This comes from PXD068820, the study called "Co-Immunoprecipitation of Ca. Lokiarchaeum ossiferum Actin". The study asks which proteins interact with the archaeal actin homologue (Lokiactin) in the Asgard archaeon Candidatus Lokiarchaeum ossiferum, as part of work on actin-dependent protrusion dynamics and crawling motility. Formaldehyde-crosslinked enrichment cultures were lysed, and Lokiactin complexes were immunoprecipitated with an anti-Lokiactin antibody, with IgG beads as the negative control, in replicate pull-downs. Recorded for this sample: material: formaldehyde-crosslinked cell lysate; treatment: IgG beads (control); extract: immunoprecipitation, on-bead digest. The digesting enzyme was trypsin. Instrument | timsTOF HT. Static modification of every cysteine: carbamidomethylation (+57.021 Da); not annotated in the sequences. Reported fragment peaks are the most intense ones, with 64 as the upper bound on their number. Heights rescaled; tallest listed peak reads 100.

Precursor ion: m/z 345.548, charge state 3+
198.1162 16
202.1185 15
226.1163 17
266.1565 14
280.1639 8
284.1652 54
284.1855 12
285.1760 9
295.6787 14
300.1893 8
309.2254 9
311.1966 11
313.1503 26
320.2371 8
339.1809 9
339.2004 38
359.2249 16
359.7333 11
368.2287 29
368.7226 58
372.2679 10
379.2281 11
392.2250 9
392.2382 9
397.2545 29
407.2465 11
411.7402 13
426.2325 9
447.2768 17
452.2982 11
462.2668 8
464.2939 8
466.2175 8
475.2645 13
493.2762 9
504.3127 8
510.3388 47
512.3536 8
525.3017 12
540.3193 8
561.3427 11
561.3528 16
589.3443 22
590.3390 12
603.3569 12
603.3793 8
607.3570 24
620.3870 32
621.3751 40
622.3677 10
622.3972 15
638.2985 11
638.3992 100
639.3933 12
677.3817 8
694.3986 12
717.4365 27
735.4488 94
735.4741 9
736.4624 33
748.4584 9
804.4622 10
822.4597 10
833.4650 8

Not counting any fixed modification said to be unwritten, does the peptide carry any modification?
No, there is none to report.

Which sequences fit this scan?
{"IVSPQIIHK": 0.98}

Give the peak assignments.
{"b3": 300.1893, "int SPQ": 313.1503, "int PQI": 339.2004, "y6²⁺": 368.2287, "y3": 397.2545, "y7²⁺": 411.7402, "int SPQI": 426.2325, "y4": 510.3388, "b5": 525.3017, "int PQIIH": 589.3443, "y5-NH3": 621.3751, "y6": 735.4488}